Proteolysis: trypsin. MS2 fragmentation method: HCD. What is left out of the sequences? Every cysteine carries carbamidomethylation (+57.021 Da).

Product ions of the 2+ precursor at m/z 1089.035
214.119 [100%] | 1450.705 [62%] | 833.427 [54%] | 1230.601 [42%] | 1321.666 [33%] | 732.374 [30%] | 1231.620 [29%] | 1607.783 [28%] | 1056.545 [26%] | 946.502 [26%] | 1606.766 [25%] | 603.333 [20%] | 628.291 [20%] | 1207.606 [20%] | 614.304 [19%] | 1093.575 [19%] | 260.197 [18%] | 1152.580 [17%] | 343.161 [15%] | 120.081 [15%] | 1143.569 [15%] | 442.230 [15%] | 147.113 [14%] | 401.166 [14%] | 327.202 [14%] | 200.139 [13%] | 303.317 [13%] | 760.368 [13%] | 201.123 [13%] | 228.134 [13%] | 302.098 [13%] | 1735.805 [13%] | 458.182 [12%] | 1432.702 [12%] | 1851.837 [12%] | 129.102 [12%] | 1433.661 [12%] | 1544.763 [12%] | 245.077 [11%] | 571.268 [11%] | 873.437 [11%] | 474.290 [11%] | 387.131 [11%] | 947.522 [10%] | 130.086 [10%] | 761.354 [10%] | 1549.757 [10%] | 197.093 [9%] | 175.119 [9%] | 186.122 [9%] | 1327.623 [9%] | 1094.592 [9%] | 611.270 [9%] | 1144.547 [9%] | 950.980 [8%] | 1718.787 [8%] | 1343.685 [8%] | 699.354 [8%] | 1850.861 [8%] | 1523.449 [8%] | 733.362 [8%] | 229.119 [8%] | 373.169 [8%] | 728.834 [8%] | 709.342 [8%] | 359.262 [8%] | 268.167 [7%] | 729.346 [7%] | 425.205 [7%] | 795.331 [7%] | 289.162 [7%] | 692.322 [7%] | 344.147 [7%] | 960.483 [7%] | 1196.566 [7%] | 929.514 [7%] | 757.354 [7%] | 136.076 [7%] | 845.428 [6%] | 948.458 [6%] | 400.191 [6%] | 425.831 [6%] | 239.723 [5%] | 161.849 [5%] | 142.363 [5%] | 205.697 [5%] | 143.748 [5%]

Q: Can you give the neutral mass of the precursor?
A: Mass (neutral) 2176.055 Da, computed as (m/z − 1.00728) × 2.

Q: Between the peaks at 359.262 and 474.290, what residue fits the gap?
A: Taking the difference yields 115.028, in agreement with aspartate (D), residue mass 115.027.

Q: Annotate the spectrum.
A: 120.081 -> imm F; 129.102 -> y1-H2O; 130.086 -> y1-NH3; 147.113 -> y1; 186.122 -> a2; 197.093 -> b2-NH3; 200.139 -> int(NI-CO); 201.123 -> int(ID-CO); 214.119 -> b2; 228.134 -> int(NI); 229.119 -> int(ID); 245.077 -> int(DE); 260.197 -> y2; 302.098 -> int(DEG); 327.202 -> b3; 343.161 -> int(NID); 344.147 -> int(EDV); 359.262 -> y3; 401.166 -> int(DEGV); 425.205 -> b4-NH3; 442.230 -> b4; 474.290 -> y4; 571.268 -> b5; 603.333 -> y5; 611.270 -> b6-NH3; 628.291 -> b6; 709.342 -> b7-H2O; 732.374 -> y6; 833.427 -> y7; 946.502 -> y8; 1093.575 -> y9; 1207.606 -> y10; 1321.666 -> y11; 1327.623 -> b12-NH3; 1432.702 -> y12-H2O; 1433.661 -> y12-NH3; 1450.705 -> y12; 1549.757 -> y13; 1606.766 -> y14; 1607.783 -> y14 isotope; 1718.787 -> y15-NH3; 1735.805 -> y15; 1850.861 -> y16

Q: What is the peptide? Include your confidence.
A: VNIDEGVENNFITEEDVIK
Chance of being right: 99%